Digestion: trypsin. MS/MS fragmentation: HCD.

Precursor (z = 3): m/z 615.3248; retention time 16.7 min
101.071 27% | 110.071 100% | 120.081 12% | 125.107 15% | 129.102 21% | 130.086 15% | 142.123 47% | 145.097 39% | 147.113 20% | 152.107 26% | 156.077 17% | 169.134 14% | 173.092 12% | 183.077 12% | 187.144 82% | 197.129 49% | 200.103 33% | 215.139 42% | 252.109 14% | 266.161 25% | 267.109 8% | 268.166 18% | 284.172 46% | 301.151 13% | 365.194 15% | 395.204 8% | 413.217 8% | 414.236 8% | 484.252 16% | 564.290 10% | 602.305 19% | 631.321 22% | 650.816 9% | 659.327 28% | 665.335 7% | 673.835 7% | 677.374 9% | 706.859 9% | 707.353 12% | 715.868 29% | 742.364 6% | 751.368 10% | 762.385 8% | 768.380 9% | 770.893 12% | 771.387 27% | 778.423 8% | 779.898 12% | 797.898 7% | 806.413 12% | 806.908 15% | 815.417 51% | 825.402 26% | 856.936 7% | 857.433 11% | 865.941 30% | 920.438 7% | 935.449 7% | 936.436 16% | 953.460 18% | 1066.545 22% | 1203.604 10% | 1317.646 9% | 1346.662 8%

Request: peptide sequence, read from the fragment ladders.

At charge 3+, a precursor m/z of 615.3248 gives a neutral mass of 1842.953 Da.

y series, C-terminal residue first, counted from water plus a proton (19.018):
y1 147.113: +128.095 = K
y2 284.172: +137.059 = H
y3 413.217: +129.045 = E
y4 484.252: +71.035 = A
y5 631.321: +147.069 = F
y6 768.380: +137.059 = H
y7 825.402: +57.022 = G
y8 953.460: +128.058 = Q
y9 1066.545: +113.085 = L/I
y10 1203.604: +137.059 = H
y11 1317.646: +114.042 = N
The gap from the last y ion to the whole peptide (MH+) is 526.31, which corresponds to unidentified residues

b fragments, read from the N-terminus, starting with one proton (1.007):
b2 215.139: +214.132 = a gap, perhaps L/I + T
b4 414.236: +199.097 = a gap, perhaps A + Q
b ion 778.423: +364.187 = unidentified residues

From b 414.236, y 1317.646 and the neutral mass: 113.09 = L/I

That gives [214.132][199.097]LNHLQGHFAEHK; these steps do not settle the rest. L = Leu or Ile.

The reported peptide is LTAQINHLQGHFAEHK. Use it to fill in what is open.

214.132 = LT (calculated 214.132)
199.097 = AQ (calculated 199.096)
Its calculated mass is 1842.949 Da, and the precursor gives 1842.953.

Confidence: 99%
Peak annotations: 101.071 (Imm-Q), 110.071 (Imm-H), 120.081 (Imm-F), 129.102 (y1-18), 130.086 (y1-17), 145.097 (internal TA-28), 147.113 (y1), 173.092 (internal TA), 187.144 (a2), 197.129 (b2-18), 200.103 (internal AQ), 215.139 (b2), 252.109 (internal NH), 266.161 (y2-18), 267.109 (internal EH), 268.166 (b3-18), 284.172 (y2), 301.151 (internal TAQ), 365.194 (internal INH), 395.204 (y3-18), 413.217 (y3), 414.236 (b4), 484.252 (y4), 602.305 (y10^2+), 631.321 (y5), 650.816 (y11-17^2+), 659.327 (y11^2+), 706.859 (y12-18^2+), 707.353 (y12-17^2+), 715.868 (y12^2+), 768.380 (y6), 770.893 (y13-18^2+), 771.387 (y13-17^2+), 778.423 (b7), 779.898 (y13^2+), 806.413 (y14-18^2+), 806.908 (y14-17^2+), 815.417 (y14^2+), 825.402 (y7), 856.936 (y15-18^2+), 857.433 (y15-17^2+), 865.941 (y15^2+), 935.449 (y8-18), 936.436 (y8-17), 953.460 (y8), 1066.545 (y9), 1203.604 (y10), 1317.646 (y11)